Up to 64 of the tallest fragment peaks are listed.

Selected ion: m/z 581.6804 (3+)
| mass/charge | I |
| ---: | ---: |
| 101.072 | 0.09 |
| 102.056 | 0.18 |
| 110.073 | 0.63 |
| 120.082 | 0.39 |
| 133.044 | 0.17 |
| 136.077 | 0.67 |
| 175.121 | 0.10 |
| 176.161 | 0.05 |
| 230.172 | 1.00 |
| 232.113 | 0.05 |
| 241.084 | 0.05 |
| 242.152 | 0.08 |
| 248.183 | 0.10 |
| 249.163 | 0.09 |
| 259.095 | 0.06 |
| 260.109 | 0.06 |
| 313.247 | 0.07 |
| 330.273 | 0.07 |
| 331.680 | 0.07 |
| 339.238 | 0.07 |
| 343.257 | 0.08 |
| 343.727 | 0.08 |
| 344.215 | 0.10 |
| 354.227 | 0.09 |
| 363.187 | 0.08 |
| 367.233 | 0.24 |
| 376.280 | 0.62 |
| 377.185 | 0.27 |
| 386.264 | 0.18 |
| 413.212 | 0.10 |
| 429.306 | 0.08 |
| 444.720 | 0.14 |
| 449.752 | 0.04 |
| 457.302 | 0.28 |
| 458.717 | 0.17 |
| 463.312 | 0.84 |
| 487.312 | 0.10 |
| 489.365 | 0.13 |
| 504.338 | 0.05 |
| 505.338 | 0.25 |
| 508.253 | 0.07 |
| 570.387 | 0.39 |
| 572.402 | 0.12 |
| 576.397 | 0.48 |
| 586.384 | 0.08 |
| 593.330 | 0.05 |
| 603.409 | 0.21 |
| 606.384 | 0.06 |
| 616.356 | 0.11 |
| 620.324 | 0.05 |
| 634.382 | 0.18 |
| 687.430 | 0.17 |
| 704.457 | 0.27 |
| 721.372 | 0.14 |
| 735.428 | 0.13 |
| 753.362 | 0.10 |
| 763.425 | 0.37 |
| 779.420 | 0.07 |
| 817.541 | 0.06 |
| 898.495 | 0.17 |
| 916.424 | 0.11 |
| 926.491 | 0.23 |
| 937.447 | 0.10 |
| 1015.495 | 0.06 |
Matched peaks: 230.17 = cleaved tag; 463.31 = y2; 136.08 = imm Y; 376.28 = y1; 576.40 = y3; 120.08 = imm F; 763.43 = b4; 704.46 = y4; 505.34 = b2; 926.49 = b5; 634.38 = b3; 102.06 = imm E; 898.50 = a5; 687.43 = y4-NH3; 735.43 = a4; 616.36 = int(K[TMT6plex]EE); 344.22 = y4-NH3++; 487.31 = int(K[TMT6plex]E); 101.07 = imm Q; 242.15 = int(IQ); 343.73 = y4-H2O++; 779.42 = int(K[TMT6plex]EEY); 817.54 = y5; 259.10 = int(EE); 606.38 = a3; 241.08 = int(EE-H2O)
Possible peptides:
1) FK[TMT6plex]EEYIQLSK[TMT6plex] | 0.99
Error: +9.9 ppm | Explained intensity: 58% | Source protein: Plasminogen activator inhibitor 2, macrophage (Serpinb2, P12388) | Protein positions: 137-146 | Precursor neutral mass: 1742.019 Da | Order not fixed by the main ion series: F1-K2

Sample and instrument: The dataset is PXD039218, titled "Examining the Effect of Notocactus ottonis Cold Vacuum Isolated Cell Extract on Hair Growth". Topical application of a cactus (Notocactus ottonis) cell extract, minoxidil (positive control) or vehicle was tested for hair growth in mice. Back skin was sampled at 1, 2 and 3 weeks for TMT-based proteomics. Sample conditions: organism: Mus musculus; material: skin; treatment: vehicle (propylene glycol, ethanol, water); time: 1 week; fraction: 4. The peptides come from proteins digested with trypsin. Instrument used: Q Exactive. Fragmentation used: HCD.